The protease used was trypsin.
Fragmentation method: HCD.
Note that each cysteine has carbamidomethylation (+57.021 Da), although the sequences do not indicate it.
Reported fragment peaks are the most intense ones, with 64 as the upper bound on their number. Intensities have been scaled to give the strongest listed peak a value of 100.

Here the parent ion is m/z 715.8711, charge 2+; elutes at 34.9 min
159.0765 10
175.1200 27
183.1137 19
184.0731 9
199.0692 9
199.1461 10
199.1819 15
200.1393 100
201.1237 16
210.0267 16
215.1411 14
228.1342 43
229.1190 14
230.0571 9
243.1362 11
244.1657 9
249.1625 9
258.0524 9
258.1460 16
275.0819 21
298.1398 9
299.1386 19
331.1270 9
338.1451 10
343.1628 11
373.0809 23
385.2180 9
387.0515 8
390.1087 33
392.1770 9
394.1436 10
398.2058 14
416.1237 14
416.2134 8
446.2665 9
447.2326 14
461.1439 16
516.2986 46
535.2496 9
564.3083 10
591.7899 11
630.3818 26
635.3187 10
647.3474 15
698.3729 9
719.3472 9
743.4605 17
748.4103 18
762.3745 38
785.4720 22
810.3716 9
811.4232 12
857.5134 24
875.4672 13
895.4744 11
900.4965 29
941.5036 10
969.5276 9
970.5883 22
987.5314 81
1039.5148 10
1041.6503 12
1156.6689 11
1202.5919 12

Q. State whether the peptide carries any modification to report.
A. No modification to report.

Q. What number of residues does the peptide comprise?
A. Residue count: 13.

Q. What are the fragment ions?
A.
| m/z | ion |
|---|---|
| 258.0524 | b2-NH3 |
| 275.0819 | b2 |
| 373.0809 | b3-NH3 |
| 390.1087 | b3 |
| 446.2665 | y4 |
| 461.1439 | b4 |
| 630.3818 | y6 |
| 743.4605 | y7 |
| 857.5134 | y8 |
| 970.5883 | y9 |
| 1041.6503 | y10 |
| 1156.6689 | y11 |

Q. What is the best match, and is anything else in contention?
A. CNDALNIALEAVK
ID confidence: 0.99

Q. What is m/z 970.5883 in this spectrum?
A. m/z 970.5883, ion y9, the last 9 residues (LNIALEAVK), charge 1+.

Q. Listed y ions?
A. y4, y6, y7, y8, y9, y10 and y11.

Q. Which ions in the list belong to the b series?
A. b2, b3 and b4.